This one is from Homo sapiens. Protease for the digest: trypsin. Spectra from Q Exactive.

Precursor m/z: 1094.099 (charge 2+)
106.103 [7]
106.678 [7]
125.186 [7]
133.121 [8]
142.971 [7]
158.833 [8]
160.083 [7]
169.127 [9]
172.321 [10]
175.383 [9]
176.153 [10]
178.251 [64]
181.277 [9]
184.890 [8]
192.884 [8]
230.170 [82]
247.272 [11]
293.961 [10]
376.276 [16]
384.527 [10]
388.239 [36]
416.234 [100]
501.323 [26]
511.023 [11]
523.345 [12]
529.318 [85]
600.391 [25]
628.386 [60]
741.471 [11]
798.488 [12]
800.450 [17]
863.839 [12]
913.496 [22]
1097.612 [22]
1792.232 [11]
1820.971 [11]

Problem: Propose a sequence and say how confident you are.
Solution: {"(+229.16)-GEIVIGGQNISM(+15.99)GYFK(+229.16)": "99%"}

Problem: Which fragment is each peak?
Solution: 230.17 [cleaved tag], 376.28 [y1], 388.24 [a2], 416.23 [b2], 501.32 [a3], 523.35 [y2], 529.32 [b3], 600.39 [a4], 628.39 [b4], 741.47 [b5], 798.49 [b6], 913.50 [y6-CH4SO], 1097.61 [b9]

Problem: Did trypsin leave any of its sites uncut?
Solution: Missed cleavages: none.